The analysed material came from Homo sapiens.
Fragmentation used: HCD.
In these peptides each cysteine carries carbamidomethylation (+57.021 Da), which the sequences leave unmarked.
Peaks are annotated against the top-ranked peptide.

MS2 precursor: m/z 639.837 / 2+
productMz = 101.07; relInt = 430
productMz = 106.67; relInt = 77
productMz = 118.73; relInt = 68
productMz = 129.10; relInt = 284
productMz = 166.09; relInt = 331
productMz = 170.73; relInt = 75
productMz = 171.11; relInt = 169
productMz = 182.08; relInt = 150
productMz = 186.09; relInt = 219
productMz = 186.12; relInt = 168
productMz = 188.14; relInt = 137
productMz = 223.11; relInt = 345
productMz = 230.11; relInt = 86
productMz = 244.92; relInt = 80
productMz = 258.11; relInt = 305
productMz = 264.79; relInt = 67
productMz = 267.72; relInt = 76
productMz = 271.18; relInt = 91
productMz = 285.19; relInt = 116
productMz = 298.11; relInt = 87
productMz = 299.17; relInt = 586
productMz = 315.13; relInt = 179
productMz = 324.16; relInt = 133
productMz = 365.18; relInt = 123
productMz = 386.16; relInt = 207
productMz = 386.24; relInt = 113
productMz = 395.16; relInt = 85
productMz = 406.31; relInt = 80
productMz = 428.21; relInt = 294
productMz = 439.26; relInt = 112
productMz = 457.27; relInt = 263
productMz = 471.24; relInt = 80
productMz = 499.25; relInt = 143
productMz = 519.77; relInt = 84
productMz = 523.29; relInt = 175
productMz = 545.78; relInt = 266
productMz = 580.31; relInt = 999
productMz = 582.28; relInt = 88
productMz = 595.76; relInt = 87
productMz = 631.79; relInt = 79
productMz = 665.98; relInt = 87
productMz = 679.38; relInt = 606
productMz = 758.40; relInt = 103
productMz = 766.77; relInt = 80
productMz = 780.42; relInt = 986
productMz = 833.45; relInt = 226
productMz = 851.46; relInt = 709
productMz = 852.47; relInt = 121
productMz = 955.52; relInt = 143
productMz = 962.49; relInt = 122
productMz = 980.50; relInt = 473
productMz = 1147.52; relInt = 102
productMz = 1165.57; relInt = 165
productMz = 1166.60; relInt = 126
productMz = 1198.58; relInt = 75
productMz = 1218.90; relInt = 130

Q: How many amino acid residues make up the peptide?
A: Length: 13 residues.

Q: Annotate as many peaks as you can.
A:
101.07: imm(Q)
166.09: y1+
171.11: b2+
186.09: int. GQ
186.12: int. GK
223.11: y2+
230.11: int. ATG
258.11: int. QE
271.18: a3+
285.19: int. VGK
299.17: b3+
315.13: int. GQE
324.16: y3+
386.16: int. GQEA
386.24: int. TVGK
428.21: b4+
499.25: b5+
523.29: y5+
545.78: y11-H2O++
580.31: y6+
582.28: b6-H2O+
679.38: y7+
780.42: y8+
833.45: y9-H2O+
851.46: y9+
955.52: b10+
962.49: y10-H2O+
980.50: y10+
1165.57: y12+

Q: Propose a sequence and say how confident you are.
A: {"LGQEATVGKATGF": 0.99}